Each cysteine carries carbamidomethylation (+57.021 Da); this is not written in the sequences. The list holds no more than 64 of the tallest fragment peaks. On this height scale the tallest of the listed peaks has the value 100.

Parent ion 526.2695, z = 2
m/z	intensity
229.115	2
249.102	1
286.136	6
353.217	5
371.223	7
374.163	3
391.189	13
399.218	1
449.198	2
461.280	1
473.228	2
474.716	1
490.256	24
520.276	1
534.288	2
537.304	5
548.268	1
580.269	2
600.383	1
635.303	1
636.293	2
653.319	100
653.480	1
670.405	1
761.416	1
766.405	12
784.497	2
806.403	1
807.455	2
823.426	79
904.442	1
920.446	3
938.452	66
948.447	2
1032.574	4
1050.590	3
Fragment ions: 391.19 [y3] | 490.26 [y4] | 653.32 [y5] | 766.41 [y6] | 823.43 [y7] | 938.45 [y8] | 229.12 [b2] | 286.14 [b3] | 399.22 [b4] | 374.16 [y3-NH3] | 473.23 [y4-NH3] | 635.30 [y5-H2O] | 636.29 [y5-NH3] | 806.40 [y7-NH3] | 920.45 [y8-H2O] | 371.22 [a4] | 449.20 [internal DGLY]
Possible identities:
* LDGLYVSER (0.99)
PTMs: none | Calculated mass: 1050.5346 Da | Explained intensity: 89% | Bonds covered: 6 of 8 | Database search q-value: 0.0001 | Protein match: Large ribosomal subunit protein uL6 alpha-beta domain-containing protein (PDIGIT_LOCUS110, A0A9W4XJ65) | Protein positions: 178-186 | Organism: Periconia digitata | Observed mass: 1050.524 Da | Cleavage: one end was not made by the enzyme | Order not shown by the fragments: S7-R9

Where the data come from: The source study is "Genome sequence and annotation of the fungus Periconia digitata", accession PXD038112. The sample was sourced from Periconia digitata. Sample conditions: strain: Y3 (CNCM I-4278); material: mycelium. The protease used was trypsin. Acquisition was done on timsTOF Pro.